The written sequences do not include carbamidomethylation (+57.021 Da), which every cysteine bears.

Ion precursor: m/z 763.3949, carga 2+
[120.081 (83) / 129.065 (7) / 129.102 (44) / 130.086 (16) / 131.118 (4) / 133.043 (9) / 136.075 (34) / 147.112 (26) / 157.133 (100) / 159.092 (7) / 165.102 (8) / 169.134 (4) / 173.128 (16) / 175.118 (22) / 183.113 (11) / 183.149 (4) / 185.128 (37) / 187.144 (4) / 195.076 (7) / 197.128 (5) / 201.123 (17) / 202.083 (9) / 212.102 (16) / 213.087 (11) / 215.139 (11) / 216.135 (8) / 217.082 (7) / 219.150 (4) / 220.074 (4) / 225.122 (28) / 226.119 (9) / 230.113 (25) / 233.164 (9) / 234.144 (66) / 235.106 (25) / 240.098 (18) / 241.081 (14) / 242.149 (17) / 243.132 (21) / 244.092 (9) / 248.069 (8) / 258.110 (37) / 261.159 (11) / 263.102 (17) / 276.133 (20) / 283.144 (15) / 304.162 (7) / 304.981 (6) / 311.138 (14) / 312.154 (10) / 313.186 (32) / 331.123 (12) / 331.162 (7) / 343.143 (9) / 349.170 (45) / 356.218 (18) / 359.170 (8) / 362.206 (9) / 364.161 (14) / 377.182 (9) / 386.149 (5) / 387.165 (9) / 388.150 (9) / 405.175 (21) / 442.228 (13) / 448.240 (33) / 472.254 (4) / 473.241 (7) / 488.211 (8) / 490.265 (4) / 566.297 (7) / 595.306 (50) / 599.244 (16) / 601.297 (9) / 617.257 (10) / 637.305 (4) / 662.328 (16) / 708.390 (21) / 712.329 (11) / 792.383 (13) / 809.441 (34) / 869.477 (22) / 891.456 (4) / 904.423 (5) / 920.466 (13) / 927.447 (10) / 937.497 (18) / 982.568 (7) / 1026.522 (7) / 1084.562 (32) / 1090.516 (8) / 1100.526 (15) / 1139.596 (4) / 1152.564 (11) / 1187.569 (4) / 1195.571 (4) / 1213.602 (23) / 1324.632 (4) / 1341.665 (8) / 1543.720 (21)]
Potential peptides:
1) AIQEFQTLFVDSK [99%]
Monoisotopic mass: 1524.7824 Da; Precursor error: -4.7 ppm; Backbone bonds with an ion: 11 of 12; Species: Mus musculus; Precursor neutral mass: 1524.775 Da; Order not shown by the fragments: A1-I2
What each peak is:
120.081  immonium F
129.102  y1-H2O
130.086  y1-NH3
147.112  y1
157.133  a2
185.128  b2
187.144  int. TL-CO
197.128  int. TL-H2O
212.102  int. QT-H2O
215.139  int. TL
216.135  y2-H2O
230.113  int. QT
233.164  int. LF-CO
234.144  y2
240.098  int. QE-H2O
242.149  int. IQ
258.110  int. QE
261.159  int. LF
276.133  int. FQ
313.186  b3
331.162  y3-H2O
349.170  y3
359.170  int. FQT-H2O
362.206  int. TLF
377.182  int. FQT
387.165  int. QEF-H2O
405.175  int. QEF
442.228  b4
448.240  y4
490.265  int. FQTL
595.306  y5
662.328  y11-H2O^2+
708.390  y6
809.441  y7
920.466  y8-NH3
937.497  y8
1084.562  y9
1213.602  y10
1324.632  y11-NH3
1341.665  y11

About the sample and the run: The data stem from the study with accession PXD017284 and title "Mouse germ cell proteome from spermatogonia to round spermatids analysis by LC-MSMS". Derived from Mus musculus. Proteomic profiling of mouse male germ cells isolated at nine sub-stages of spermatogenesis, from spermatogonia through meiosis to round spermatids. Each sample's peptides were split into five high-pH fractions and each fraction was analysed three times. The sample: material: male germ cells; fraction: fraction 3. The protease used was trypsin. The instrument was Q Exactive HF, and the fragmentation method was HCD.